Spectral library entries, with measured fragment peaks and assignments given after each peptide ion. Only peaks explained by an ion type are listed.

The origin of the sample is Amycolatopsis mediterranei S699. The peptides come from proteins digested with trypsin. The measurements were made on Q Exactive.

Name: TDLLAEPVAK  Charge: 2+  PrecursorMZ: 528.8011
> (74.061 13) a1
> (84.081 7) imm(K-NH3)
> (86.097 100) imm(L/I)
> (129.102 11) y1-H2O
> (169.133 7) int(PV-CO)
> (189.087 23) a2
> (197.129 8) int(PV)
> (199.180 17) int(LL-CO)
> (201.123 7) y2-NH3
> (217.082 66) b2
> (218.150 17) y2
> (227.175 7) int(LL)
> (268.165 11) int(PVA)
> (302.171 5) a3
> (330.165 35) b3
> (414.270 63) y4
> (525.304 12) y5-H2O
> (543.312 10) y5
> (614.350 70) y6
> (727.434 44) y7
> (840.518 18) y8
Match confidence: near certain